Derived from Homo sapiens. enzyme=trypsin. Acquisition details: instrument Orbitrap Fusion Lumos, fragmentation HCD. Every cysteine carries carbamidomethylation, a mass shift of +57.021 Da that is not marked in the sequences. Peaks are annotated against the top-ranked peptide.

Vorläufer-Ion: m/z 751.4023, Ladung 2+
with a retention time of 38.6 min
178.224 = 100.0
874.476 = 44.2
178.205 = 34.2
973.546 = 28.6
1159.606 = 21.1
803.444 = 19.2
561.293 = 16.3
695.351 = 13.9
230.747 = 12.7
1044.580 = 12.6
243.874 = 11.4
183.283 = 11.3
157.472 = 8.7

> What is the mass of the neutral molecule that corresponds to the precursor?
1500.790 Da. Working: subtract the proton mass 1.00728 from the m/z, then multiply by 2.

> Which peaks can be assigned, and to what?
561.293 -> y5 | 803.444 -> y6 | 874.476 -> y7 | 973.546 -> y8 | 1044.580 -> y9 | 1159.606 -> y10

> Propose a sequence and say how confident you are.
1) LTQDAVAK[+114.0429]ANQTK, 0.98

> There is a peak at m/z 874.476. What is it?
m/z 874.476 corresponds to y7, i.e. the last 7 residues (AKANQTK), charge 1+.

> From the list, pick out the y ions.
y5, y6, y7, y8, y9 and y10.